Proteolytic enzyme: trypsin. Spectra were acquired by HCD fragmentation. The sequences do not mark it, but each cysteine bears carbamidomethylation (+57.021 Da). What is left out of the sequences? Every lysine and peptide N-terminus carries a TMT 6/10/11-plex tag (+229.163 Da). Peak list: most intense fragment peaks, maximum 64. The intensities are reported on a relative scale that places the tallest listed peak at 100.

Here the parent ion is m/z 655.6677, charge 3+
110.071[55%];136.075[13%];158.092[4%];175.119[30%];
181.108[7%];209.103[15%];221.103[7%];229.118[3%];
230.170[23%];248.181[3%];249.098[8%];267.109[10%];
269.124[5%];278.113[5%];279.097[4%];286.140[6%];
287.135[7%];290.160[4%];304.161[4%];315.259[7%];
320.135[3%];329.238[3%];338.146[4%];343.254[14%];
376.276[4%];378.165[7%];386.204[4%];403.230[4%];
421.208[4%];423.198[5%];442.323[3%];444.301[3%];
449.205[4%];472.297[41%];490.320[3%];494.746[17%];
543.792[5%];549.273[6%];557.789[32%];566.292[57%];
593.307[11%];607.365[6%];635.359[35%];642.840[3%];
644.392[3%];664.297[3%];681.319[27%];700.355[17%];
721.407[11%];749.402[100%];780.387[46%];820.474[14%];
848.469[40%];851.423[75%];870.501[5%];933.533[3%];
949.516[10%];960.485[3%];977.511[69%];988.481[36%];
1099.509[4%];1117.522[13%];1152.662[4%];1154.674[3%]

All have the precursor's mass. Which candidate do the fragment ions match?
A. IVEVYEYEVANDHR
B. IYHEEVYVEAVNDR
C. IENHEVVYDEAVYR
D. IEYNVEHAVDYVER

Select D (IEYNVEHAVDYVER). Number of matched b and y ions: 3 for A, 2 for B, 3 for C and 20 for D.

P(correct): 99%
Assignments:
m/z 110.071: imm. H
m/z 136.075: imm. Y
m/z 158.092: y1-NH3
m/z 175.119: y1
m/z 181.108: HA-CO internal
m/z 209.103: HA internal
m/z 229.118: VE internal
m/z 230.170: intact tag
m/z 249.098: EH-H2O internal
m/z 267.109: EH internal
m/z 278.113: YN internal
m/z 279.097: DY internal
m/z 286.140: AVD internal
m/z 287.135: y2-NH3
m/z 304.161: y2
m/z 315.259: a1
m/z 320.135: EHA-H2O internal
m/z 338.146: EHA internal
m/z 343.254: b1
m/z 378.165: VDY internal
m/z 386.204: y3-NH3
m/z 403.230: y3
m/z 423.198: HAVD internal
m/z 444.301: a2
m/z 449.205: AVDY internal
m/z 472.297: b2
m/z 494.746: y8²⁺
m/z 557.789: b7²⁺
m/z 566.292: y4
m/z 593.307: b8²⁺
m/z 607.365: a3
m/z 635.359: b3
m/z 642.840: b9²⁺
m/z 664.297: y5-NH3
m/z 681.319: y5
m/z 700.355: b10²⁺
m/z 721.407: a4
m/z 749.402: b4
m/z 780.387: y6
m/z 820.474: a5
m/z 848.469: b5
m/z 851.423: y7
m/z 949.516: a6
m/z 960.485: b6-NH3
m/z 977.511: b6
m/z 988.481: y8
m/z 1099.509: y9-H2O
m/z 1117.522: y9